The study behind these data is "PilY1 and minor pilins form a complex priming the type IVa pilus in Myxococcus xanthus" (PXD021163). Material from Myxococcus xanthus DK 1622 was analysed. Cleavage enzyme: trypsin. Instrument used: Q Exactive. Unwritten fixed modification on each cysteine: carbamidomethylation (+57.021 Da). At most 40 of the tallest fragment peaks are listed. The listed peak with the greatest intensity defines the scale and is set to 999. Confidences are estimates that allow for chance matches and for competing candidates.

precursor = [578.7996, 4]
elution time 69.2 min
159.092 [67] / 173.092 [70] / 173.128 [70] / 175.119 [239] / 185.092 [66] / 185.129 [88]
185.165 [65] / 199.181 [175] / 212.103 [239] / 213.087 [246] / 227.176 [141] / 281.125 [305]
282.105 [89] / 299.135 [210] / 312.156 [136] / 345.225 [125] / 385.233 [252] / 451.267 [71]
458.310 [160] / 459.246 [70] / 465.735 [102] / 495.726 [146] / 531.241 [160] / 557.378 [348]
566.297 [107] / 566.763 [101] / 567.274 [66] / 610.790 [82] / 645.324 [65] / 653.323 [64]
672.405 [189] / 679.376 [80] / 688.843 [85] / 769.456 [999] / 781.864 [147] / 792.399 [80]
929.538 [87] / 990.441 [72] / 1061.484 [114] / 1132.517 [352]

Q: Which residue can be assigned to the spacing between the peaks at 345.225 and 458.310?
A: Gap of 113.085 observed, consistent with residue mass 113.084 for leucine or isoleucine (L/I).

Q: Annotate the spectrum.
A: 175.12 y1 +R; 345.23 y3 +LG; 458.31 y4 +I; 557.38 y5 +V; 672.41 y6 +D; 769.46 y7 +P; 385.23 y7(2+); 459.25 b4; 645.32 b5 +W; 990.44 b8 +TED; 495.73 b8(2+); 1061.48 b9 +A; 531.24 b9(2+); 1132.52 b10 +A; 566.76 b10(2+); 185.09 internal-PD-28; 199.18 internal-IL-28; 212.10 internal-PN; 213.09 internal-PD; 227.18 internal-IL; 281.13 internal-PNS-18; 299.14 internal-PNS; 312.16 internal-PDV; 159.09 imm. W

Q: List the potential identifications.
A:
#1 LHHAWTEDAAPNSIPDVILGR [almost certain, 99%]

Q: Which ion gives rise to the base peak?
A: m/z 769.456 is assigned as y7, that is, the last 7 residues (PDVILGR), charge 1+.

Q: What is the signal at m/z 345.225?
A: m/z 345.225 corresponds to y3, i.e. the last 3 residues (LGR), charge 1+.

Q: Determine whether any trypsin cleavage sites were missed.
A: No, none.

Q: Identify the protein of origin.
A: Vegetative protein (MXAN_3496, Q1D6N3), residues 112 to 132.